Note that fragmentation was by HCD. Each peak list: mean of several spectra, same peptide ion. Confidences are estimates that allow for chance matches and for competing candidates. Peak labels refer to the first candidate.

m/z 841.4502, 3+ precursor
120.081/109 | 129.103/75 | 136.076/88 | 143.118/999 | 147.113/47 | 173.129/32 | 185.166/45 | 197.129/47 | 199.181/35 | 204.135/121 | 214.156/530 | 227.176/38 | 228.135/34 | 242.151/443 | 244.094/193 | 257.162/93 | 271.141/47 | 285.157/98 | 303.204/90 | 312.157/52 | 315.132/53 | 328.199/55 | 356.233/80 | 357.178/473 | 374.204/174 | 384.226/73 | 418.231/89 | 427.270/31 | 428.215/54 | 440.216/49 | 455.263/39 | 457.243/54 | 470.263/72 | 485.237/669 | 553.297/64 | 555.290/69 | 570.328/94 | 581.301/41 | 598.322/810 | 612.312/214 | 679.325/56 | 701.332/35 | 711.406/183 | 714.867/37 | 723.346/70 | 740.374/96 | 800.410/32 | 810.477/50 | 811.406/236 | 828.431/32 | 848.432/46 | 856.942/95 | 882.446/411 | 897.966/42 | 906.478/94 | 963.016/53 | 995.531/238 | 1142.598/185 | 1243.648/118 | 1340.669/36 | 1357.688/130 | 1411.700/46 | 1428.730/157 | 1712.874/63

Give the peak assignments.
- y1, 147.113
- y2, 204.135
- y3, 303.204
- y4, 418.231
- y5, 555.290
- y6, 612.312
- y7, 740.374
- y8, 811.406
- y9, 882.446
- y10, 995.531
- y11, 1142.598
- y12, 1243.648
- y13, 1357.688
- y14, 1428.730
- y14++, 714.867
- y17++, 828.431
- y18, 1712.874
- y18++, 856.942
- y19++, 906.478
- y20++, 963.016
- b2, 242.151
- b3, 357.178
- b4, 485.237
- b5, 598.322
- b6, 711.406
- b7, 810.477
- y1-H2O, 129.103
- y7-NH3, 723.346
- y13-NH3, 1340.669
- y14-NH3, 1411.700
- y18-NH3++, 848.432
- y19-NH3++, 897.966
- a1, 143.118
- a2, 214.156
- a4, 457.243
- a5, 570.328
- int(LI-CO), 199.181
- int(LI), 227.176
- int(GGI), 228.135
- int(DQ), 244.094
- int(AAQ), 271.141
- int(GGGI), 285.157
- int(ADQ), 315.132
- int(IAAQ), 384.226
- int(ADQL), 428.215
- int(DQLI), 470.263
- imm F, 120.081

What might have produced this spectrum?
[Carbamidomethyl]-IADQLIVGGGIANTFIAAQGHDVGK, confident